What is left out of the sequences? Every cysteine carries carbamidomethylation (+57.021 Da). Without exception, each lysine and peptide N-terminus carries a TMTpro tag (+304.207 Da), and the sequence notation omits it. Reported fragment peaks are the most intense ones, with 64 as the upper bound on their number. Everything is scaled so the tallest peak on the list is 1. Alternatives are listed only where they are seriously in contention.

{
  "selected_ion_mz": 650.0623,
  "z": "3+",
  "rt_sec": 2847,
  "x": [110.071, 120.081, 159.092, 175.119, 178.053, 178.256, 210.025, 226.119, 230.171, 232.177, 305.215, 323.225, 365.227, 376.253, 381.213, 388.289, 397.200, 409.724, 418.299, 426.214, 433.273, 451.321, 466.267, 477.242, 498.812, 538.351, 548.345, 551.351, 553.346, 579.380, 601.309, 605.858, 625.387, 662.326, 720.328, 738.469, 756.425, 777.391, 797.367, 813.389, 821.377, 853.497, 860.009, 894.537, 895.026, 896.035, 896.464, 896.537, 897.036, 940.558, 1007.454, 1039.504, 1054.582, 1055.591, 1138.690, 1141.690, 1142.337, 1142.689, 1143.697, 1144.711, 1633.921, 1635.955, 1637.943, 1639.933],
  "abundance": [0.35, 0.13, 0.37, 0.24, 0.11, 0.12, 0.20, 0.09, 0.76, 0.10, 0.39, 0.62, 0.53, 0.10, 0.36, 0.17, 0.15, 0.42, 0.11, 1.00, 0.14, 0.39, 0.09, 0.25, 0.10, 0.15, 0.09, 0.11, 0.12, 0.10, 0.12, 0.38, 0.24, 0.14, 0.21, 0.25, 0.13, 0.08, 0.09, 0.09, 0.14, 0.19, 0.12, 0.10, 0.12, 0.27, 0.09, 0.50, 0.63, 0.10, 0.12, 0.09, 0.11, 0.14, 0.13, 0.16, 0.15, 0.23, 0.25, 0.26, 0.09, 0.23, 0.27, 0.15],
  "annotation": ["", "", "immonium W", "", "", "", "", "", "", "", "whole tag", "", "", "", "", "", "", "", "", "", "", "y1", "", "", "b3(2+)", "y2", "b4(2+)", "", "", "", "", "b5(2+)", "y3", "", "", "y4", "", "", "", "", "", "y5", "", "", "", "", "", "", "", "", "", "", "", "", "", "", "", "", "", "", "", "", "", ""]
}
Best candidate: GKW(+15.99)VDLSSK [0.75]
Precursor neutral mass: 1947.165 Da

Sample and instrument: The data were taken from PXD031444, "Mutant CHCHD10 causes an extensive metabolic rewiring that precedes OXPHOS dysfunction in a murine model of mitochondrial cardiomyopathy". The biological source of the sample is Mus musculus. Conditions of this sample: material: heart. Enzymatic digestion was performed using trypsin. Spectra were acquired by HCD fragmentation; the instrument was Orbitrap Fusion Lumos.